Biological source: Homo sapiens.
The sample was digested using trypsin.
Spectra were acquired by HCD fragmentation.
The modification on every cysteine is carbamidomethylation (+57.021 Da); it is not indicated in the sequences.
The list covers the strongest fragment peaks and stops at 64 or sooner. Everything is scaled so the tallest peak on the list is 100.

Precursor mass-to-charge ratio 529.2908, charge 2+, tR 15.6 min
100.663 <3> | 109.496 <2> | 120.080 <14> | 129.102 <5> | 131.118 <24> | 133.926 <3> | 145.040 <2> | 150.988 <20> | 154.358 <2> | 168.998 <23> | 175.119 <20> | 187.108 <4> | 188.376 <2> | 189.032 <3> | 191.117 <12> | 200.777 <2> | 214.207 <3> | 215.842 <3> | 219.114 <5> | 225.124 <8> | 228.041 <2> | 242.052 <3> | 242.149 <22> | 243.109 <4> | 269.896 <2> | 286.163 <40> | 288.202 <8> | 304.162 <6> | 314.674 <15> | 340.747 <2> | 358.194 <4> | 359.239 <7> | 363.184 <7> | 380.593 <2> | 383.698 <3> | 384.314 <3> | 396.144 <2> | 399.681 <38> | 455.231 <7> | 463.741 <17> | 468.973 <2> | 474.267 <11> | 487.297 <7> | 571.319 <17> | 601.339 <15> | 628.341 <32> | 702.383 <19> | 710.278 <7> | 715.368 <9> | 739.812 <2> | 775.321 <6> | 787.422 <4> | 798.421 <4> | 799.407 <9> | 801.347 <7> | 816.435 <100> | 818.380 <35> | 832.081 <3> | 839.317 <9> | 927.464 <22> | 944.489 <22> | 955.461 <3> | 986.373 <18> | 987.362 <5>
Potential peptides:
1. IQNTNQALR: 0.99
PTMs: none; Monoisotopic mass: 1056.5676 Da; Precursor mass error: -0.5 ppm; Observed mass: 1056.567 Da
Identified fragments: y7+ (816.435), b2+ (242.149), y8+ (944.489), y8-NH3+ (927.464), y1+ (175.119), y6+ (702.383), y8-H2O++ (463.741), y5+ (601.339), y7-NH3+ (799.407), y2+ (288.202), b2-NH3+ (225.124), y4+ (487.297), y3+ (359.239), y7-H2O+ (798.421)